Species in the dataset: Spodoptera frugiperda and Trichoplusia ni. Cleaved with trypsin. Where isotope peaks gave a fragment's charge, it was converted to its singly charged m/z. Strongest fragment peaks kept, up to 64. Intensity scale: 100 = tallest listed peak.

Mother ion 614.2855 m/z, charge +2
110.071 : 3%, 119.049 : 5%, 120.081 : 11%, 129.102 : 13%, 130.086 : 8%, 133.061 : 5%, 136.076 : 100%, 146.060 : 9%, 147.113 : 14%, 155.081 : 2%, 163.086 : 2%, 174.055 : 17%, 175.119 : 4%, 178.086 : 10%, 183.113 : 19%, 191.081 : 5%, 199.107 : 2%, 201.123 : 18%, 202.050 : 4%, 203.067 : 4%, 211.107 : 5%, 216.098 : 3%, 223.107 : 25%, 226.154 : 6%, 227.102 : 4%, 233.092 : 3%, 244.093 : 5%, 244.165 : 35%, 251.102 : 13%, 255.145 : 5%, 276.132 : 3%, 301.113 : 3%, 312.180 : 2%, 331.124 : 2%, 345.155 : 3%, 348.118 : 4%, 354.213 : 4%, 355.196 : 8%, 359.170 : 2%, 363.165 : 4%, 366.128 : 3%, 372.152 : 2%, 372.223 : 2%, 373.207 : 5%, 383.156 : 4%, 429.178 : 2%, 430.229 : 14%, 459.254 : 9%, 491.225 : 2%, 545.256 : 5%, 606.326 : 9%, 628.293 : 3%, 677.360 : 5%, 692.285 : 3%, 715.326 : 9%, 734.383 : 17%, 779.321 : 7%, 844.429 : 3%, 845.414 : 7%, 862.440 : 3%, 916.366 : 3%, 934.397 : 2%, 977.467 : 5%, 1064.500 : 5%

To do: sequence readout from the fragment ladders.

In neutral form, the 2+ precursor at m/z 614.2855 has a mass of 1226.556 Da.

y ladder, starting at 19.018 for water plus a proton, read from the C-terminus:
y1 147.113: +128.095 = K
y2 244.165: +97.052 = P
y3 372.223: +128.058 = Q
y4 459.254: +87.031 = S
y5 606.326: +147.072 = F
y6 677.360: +71.034 = A
y7 734.383: +57.023 = G
y8 862.440: +128.057 = Q
y9 977.467: +115.027 = D
y10 1064.500: +87.033 = S
Remainder from the last y ion to MH+: 163.06 = Y

b series | from N-terminus | start H+ (1.007):
b2 251.102: +250.095 = maybe S + Y; order not shown
b3 366.128: +115.026 = D

For the matched peptide, YSDQGAFSQPK, the calculated mass is 1226.557 Da.

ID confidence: 99%
What each peak is: imm F = 120.081; y1-H2O = 129.102; y1-NH3 = 130.086; imm Y = 136.076; y1 = 147.113; int(SD) = 203.067; int(SQ) = 216.098; a2 = 223.107; y2-H2O = 226.154; b2-H2O = 233.092; int(DQ) = 244.093; y2 = 244.165; b2 = 251.102; int(GAF) = 276.132; int(DQG) = 301.113; int(SDQ) = 331.124; int(FSQ-H2O) = 345.155; b3-H2O = 348.118; y3-H2O = 354.213; y3-NH3 = 355.196; int(FSQ) = 363.165; b3 = 366.128; int(DQGA) = 372.152; y3 = 372.223; y4 = 459.254; y5 = 606.326; y6 = 677.360; y7 = 734.383; y8-H2O = 844.429; y8-NH3 = 845.414; y8 = 862.440; y9 = 977.467; y10 = 1064.500